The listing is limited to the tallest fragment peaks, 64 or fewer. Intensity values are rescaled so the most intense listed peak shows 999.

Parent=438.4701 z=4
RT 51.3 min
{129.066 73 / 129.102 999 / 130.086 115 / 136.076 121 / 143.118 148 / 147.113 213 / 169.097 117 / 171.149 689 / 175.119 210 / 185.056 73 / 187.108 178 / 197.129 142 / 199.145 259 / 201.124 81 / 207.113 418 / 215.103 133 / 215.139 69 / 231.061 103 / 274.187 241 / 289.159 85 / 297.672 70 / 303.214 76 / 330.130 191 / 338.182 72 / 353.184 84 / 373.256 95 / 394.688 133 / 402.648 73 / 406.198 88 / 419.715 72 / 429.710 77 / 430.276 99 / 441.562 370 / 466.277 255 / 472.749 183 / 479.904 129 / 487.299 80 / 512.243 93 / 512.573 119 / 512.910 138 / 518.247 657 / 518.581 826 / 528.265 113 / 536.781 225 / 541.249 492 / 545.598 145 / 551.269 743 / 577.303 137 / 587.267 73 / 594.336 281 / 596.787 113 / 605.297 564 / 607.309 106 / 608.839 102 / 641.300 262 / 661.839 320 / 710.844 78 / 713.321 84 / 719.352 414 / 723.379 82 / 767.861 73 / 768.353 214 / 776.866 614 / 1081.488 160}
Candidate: VVDDLKDENEQYRK (firm)
Modifications: none
Calculated mass: 1749.8533 Da
Precursor error: -1.2 ppm
Matched intensity: 70%
Observed mass: 1749.851 Da
Order not shown by the fragments: D7-N9
Peak annotations: 147.11 is y1 | 303.21 is y2 | 466.28 is y3 | 594.34 is y4 | 297.67 is y4^2+ | 723.38 is y5 | 1081.49 is y8 | 541.25 is y8^2+ | 605.30 is y9^2+ | 661.84 is y10^2+ | 441.56 is y10^3+ | 719.35 is y11^2+ | 479.90 is y11^3+ | 776.87 is y12^2+ | 518.25 is y12^3+ | 551.27 is y13^3+ | 199.15 is b2 | 129.10 is y1-18 | 130.09 is y1-17 | 289.16 is y4-17^2+ | 353.18 is y5-18^2+ | 596.79 is y9-17^2+ | 710.84 is y11-17^2+ | 767.86 is y12-18^2+ | 768.35 is y12-17^2+ | 171.15 is a2 | 187.11 is internal VD-28 | 215.10 is internal VD | 231.06 is internal DD | 330.13 is internal VDD | 136.08 is Imm-Y | 518.58 is y12^3+ isotope

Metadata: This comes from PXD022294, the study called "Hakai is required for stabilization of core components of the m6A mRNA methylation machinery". The sample originates from Drosophila melanogaster. The sample: strain: S2R+; material: cells; genotype: control knockdown (lacZ dsRNA). Proteolysis: trypsin. Instrument and fragmentation method: Q Exactive Plus, HCD.